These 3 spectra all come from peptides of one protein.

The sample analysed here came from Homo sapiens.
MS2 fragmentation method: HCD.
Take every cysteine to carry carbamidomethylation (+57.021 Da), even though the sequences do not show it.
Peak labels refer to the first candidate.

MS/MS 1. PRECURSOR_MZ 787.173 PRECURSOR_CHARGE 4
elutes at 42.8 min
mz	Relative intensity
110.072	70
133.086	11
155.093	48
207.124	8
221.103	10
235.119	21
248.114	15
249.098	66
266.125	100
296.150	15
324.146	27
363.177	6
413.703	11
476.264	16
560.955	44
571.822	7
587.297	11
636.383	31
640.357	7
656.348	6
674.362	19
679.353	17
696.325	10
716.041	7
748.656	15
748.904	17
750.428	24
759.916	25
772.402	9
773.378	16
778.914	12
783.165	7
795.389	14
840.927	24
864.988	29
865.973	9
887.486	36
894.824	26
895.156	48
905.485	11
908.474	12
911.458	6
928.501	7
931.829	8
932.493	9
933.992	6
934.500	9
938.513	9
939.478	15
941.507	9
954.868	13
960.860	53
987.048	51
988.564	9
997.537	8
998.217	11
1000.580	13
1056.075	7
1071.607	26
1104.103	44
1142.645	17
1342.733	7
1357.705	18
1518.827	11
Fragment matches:
110.072: immonium H
207.124: int PH-CO
235.119: int PH
248.114: b2-H2O
249.098: b2-NH3
266.125: b2
363.177: b3
413.703: b8++
476.264: int PGAHL
571.822: y11++
587.297: b11++
636.383: y6
640.357: y12++
716.041: b21+++
750.428: y7
759.916: y15++
864.988: y17++
887.486: y8
894.824: y26+++
895.156: y26+++ 13C
928.501: y27+++
933.992: b18++
934.500: b18++ 13C
938.513: y18++
939.478: b9
960.860: y28+++
987.048: y19++
1000.580: y9
1071.607: y10
1104.103: y21++
1142.645: y11
1518.827: y15
Putative peptide: HQPTPGAHLPHPFPLPAAHAALHNPRPGPL
How sure: confident, 99%

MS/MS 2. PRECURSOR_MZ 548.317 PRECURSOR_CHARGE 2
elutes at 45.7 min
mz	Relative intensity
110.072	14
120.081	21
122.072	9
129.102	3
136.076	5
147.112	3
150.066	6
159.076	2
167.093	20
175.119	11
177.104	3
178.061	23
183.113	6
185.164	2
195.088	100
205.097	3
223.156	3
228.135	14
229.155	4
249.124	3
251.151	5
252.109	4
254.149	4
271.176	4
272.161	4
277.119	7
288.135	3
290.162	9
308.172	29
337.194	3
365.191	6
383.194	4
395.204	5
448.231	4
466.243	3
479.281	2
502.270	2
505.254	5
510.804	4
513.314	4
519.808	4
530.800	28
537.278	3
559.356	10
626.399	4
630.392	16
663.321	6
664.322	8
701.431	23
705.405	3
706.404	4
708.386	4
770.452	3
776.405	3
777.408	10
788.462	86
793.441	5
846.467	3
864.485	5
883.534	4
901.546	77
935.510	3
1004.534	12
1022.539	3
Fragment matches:
110.072: immonium H
159.076: int SA
167.093: a2
175.119: y1
195.088: b2
223.156: int HL-CO
251.151: int HL
254.149: int LSA-H2O
271.176: y2-NH3
272.161: int LSA
290.162: b3-H2O
308.172: b3
395.204: b4
448.231: b5-H2O
466.243: b5
510.804: y10-H2O++
519.808: y10++
537.278: b6
559.356: y5
630.392: y6
701.431: y7
770.452: y8-H2O
788.462: y8
883.534: y9-H2O
901.546: y9
Putative peptide: GHLSAASALLR
How sure: confident, 99%

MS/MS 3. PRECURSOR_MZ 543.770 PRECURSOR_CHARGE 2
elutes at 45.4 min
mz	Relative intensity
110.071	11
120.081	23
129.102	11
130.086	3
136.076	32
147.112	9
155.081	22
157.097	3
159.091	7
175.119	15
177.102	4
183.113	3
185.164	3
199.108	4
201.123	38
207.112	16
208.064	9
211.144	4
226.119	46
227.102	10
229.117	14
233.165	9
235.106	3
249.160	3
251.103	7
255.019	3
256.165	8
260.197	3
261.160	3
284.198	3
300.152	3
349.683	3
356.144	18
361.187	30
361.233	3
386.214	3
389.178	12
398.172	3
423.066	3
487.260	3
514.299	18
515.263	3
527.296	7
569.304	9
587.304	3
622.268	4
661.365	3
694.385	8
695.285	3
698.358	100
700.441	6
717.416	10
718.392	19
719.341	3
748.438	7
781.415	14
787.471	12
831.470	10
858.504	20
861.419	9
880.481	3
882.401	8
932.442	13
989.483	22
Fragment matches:
136.076: immonium Y
155.081: b2
175.119: y1
226.119: b3
349.683: y7++
361.187: a4
386.214: y4
389.178: b4
487.260: y5
698.358: y7
861.419: y8
989.483: y10
Putative peptide: PGAYPNTGPGR
How sure: confident, 99%

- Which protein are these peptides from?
  Forkhead box protein D4 (FOXD4, Q12950).

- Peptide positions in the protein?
  HQPTPGAHLPHPFPLPAAHAALHNPRPGPL (203-232), PGAYPNTGPGR (243-253), GHLSAASALLR (387-397).

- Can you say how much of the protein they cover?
  52 of the 439 residues, or 12%.